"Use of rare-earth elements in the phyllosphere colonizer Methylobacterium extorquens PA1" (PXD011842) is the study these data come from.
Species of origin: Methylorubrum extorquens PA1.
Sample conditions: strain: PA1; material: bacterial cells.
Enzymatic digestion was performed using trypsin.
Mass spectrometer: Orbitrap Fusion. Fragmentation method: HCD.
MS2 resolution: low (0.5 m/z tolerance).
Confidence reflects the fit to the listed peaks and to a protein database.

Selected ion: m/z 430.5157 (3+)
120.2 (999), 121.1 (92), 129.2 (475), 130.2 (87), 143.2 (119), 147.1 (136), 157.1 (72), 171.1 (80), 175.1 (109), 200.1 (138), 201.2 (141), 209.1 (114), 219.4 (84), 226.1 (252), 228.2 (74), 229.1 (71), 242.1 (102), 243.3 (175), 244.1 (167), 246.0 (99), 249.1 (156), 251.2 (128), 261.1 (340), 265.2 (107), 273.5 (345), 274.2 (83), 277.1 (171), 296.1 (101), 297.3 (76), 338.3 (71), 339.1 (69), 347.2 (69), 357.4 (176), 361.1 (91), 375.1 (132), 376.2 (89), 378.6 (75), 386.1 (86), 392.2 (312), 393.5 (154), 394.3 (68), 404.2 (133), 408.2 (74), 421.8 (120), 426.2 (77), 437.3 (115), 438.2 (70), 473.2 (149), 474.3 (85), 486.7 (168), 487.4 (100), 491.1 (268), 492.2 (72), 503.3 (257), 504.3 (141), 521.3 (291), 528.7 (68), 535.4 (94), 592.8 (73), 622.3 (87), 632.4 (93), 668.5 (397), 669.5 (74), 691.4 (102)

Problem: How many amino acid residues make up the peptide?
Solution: The peptide has 10 residues.

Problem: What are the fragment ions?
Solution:
y_1 +K	147.1
y_2 +N	261.1
y_3 +M	392.2
y_4 +E	521.3
y_5 +F	668.5
b_3 +DKC[+57.0215]	404.2
b_4 +S	491.1
b_5 +M	622.3
y_1-H2O	129.2
y_4-H2O	503.3
b_2-H2O	226.1
b_3-H2O	386.1
b_4-H2O	473.2
imm(F)	120.2
b_4 13C	492.2
y_5 13C	669.5

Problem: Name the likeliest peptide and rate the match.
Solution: DKC[+57.0215]SMFEMNK (very strong)